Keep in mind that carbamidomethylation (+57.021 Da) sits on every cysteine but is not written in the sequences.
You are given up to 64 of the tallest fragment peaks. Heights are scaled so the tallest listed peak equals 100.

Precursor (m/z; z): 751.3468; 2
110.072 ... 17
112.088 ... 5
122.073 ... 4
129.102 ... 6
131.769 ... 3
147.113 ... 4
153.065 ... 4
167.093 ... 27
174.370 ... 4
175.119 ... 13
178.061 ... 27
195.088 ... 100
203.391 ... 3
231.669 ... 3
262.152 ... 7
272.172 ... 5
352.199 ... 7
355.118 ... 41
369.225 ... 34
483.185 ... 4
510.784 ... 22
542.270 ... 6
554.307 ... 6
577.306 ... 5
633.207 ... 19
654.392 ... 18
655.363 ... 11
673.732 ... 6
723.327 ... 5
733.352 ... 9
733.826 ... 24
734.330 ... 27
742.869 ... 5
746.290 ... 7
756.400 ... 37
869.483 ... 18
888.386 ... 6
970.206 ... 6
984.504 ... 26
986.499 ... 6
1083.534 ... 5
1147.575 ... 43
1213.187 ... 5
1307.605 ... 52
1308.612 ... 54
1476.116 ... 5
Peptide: GHCYDITTGQPPR (0.99)
PTMs: only the fixed ones | Chemical formula: C63H96N20O21S | Theoretical neutral mass: 1500.6780 Da | Matched intensity: 68% | Protein match: UDP-glucose:glycoprotein glucosyltransferase 1 (UGGT1, Q9NYU2) | Residues: 1116-1128 | Precursor neutral mass: 1500.679 Da
Peak identities: b2 (195.09); y11 isotope (1308.61); y11 (1307.61); y10 (1147.58); b3 (355.12); y7 (756.40); y3 (369.23); a2 (167.09); y9 (984.50); b5 (633.21); y8 (869.48); Imm-H (110.07); y1 (175.12); b6 (746.29); y3-NH3 (352.20); y5 (554.31); y2 (272.17); Imm-R-NH3 (112.09)

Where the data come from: Sample source (organism): Homo sapiens. Fragmentation = HCD.